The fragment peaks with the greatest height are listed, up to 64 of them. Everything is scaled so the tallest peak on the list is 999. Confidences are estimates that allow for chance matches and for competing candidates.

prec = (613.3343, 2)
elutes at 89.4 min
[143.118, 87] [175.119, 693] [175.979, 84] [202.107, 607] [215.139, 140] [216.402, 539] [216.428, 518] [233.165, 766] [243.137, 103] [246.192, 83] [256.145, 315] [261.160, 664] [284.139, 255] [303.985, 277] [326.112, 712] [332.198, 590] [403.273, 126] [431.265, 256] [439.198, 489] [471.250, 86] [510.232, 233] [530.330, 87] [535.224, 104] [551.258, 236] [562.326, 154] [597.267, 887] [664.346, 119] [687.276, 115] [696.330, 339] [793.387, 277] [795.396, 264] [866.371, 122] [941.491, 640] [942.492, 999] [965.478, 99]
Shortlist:
#1 FLAVVVSALC[Trioxidation]R | 90%
Elemental formula: C54H92N14O16S
Calculated monoisotopic mass: 1224.6536 Da
Mass error: +0.3 ppm
Bonds covered: 9 of 10
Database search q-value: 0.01
Measured neutral mass: 1224.654 Da
Order taken from the database: F1-L2
Identified fragments:
175.12  y1
233.17  a2
261.16  b2
326.11  y2
332.20  b3
403.27  a4
431.27  b4
439.20  y3
510.23  y4
530.33  b5
597.27  y5
696.33  y6
795.40  y7

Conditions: Sampled organism(s): Danio rerio. Sample conditions: material: photoreceptor outer segments (retina); genotype: bbs1 knockout; time: adult, 5 months; extract: sucrose gradient enriched outer segments. The peptides result from digestion with trypsin. Measured on Q Exactive HF (HCD).